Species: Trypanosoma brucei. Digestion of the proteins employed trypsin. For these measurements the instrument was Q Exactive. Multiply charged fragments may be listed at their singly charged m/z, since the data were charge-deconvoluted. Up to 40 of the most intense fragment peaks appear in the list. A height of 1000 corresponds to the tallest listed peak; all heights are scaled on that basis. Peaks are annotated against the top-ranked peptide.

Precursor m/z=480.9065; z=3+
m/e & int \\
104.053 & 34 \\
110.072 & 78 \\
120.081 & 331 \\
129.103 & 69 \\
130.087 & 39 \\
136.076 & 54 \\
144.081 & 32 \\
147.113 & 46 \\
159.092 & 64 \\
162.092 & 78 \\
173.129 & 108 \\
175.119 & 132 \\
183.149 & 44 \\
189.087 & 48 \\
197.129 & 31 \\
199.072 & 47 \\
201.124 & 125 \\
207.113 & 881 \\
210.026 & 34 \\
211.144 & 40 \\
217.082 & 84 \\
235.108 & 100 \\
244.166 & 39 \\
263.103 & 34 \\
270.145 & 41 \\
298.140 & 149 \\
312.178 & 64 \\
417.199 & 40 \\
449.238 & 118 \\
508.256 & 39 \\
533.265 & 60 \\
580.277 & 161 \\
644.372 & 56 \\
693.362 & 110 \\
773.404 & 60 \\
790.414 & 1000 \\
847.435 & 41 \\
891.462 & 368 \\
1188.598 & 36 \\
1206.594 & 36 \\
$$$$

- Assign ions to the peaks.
  175.119 is y1 +R; 312.178 is y2 +H; 449.238 is y3 +H; 580.277 is y4 +M; 693.362 is y5 +L; 790.414 is y6 +P; 891.462 is y7 +T; 1206.594 is y10 +DTV; 235.108 is b2 +SF; 1188.598 is y10-H2O; 207.113 is a2; 173.129 is internal TV-CO; 183.149 is internal PL-CO; 189.087 is internal DT-CO; 199.072 is internal DT-H2O; 201.124 is internal TV; 211.144 is internal PL; 217.082 is internal DT; 263.103 is internal FD; 417.199 is internal DTVT; 104.053 is immonium M; 110.072 is immonium H; 120.081 is immonium F

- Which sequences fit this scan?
  SFDTVTPLMHHR
Posterior probability: 99%

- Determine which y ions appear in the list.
  y1, y2, y3, y4, y5, y6, y7 and y10.